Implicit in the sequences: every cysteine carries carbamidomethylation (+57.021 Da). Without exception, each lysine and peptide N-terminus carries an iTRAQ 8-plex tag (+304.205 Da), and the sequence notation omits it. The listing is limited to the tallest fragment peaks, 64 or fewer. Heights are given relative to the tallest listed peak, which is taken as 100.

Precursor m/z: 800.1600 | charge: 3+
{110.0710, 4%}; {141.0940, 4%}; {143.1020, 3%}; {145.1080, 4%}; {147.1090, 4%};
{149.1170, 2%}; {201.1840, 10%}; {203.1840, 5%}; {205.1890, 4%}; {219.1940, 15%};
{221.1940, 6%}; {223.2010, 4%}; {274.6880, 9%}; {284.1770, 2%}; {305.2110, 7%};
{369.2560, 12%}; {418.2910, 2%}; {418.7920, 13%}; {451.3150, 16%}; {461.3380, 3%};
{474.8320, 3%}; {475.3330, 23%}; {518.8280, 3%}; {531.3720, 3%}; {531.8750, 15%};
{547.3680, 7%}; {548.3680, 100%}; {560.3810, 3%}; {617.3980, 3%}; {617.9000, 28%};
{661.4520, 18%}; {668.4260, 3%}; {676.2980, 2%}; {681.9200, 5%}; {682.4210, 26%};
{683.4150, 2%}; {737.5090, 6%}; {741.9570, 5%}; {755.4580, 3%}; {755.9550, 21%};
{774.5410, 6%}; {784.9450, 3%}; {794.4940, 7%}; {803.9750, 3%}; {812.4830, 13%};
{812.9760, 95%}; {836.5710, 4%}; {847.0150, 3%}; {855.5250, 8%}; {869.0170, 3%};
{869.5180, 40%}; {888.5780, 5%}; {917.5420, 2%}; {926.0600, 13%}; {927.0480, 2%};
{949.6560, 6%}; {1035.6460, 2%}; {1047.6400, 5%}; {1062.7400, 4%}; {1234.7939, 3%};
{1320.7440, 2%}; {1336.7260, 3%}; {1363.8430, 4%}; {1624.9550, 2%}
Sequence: KVLIGDEFNLLPK, 99%
Calculated mass: 2397.4763 Da
Precursor mass error: -7.6 ppm
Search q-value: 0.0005
Protein's organism: Phaeodactylum tricornutum
Observed mass: 2397.458 Da
Fragment ions:
274.6880: y2^2
305.2110: whole tag
369.2560: b1^2
418.7920: b2^2
451.3150: y1
475.3330: b3^2
531.8750: b4^2
548.3680: y2
560.3810: b5^2
617.9000: b6^2
661.4520: y3
682.4210: b7^2
737.5090: b1
755.9550: b8^2
774.5410: y4
794.4940: precursor-NH3^3
803.9750: b9-H2O^2
812.9760: b9^2
836.5710: b2
869.5180: b10^2
888.5780: y5
917.5420: b11-NH3^2
926.0600: b11^2
949.6560: b3
1035.6460: y6
1062.7400: b4
1234.7939: b6
1336.7260: y9
1363.8430: b7
1624.9550: b9

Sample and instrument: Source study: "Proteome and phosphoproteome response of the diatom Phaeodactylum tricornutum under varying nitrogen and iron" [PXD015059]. Material from Phaeodactylum tricornutum was analysed. Enzymatic digestion was performed using trypsin. Note that the instrument was LTQ Orbitrap Velos.